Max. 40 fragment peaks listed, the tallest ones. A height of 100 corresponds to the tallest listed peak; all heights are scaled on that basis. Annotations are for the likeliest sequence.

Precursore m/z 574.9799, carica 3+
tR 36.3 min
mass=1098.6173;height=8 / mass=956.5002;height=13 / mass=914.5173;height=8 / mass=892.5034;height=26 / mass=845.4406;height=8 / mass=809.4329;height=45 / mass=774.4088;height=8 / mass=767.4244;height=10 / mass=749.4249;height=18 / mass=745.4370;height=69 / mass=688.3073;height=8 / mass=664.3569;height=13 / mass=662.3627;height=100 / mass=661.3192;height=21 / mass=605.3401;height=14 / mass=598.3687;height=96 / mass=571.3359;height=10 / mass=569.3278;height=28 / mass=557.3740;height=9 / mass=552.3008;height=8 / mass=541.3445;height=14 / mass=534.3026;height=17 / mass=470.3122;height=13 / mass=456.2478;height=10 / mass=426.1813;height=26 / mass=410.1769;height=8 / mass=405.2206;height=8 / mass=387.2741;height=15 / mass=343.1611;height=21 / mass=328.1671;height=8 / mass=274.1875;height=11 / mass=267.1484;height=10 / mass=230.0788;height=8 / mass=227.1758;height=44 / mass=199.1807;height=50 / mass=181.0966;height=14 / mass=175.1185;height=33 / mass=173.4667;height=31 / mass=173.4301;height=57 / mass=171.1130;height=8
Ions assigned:
175.1185 → y1+ +R
274.1875 → y2+ +V
387.2741 → y3+ +L
534.3026 → y4+ +M(+15.99)
605.3401 → y5+ +A
662.3627 → y6+ +G
809.4329 → y7+ +F
405.2206 → y7++
956.5002 → y8+ +F
227.1758 → b2+ +IL
569.3278 → b5+ +LND
767.4244 → b7+ +PT
541.3445 → y5-CH4SO+
598.3687 → y6-CH4SO+
745.4370 → y7-CH4SO+
892.5034 → y8-CH4SO+
552.3008 → b5-NH3+
749.4249 → b7-H2O+
199.1807 → a2+
230.0788 → internal-ND
343.1611 → internal-LND
456.2478 → internal-LLND
Possible identities:
  ILLNDPTFFGAM(+15.99)LVR, firm
Modifications: oxidation on M12 | Chemical formula: C80H127N19O21S | Calculated mass: 1721.9175 Da | Organism: Fusobacterium nucleatum | Precursor neutral mass: 1721.918 Da | Order taken from the database: L3-D5, P6-T7

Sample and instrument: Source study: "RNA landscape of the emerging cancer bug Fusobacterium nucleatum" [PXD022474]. Sample species: Fusobacterium nucleatum subsp. nucleatum ATCC 23726. Conditions of this sample: strain: ATCC 23726. Proteolytic enzyme: trypsin. Spectra were acquired by HCD fragmentation; the instrument was Orbitrap Fusion.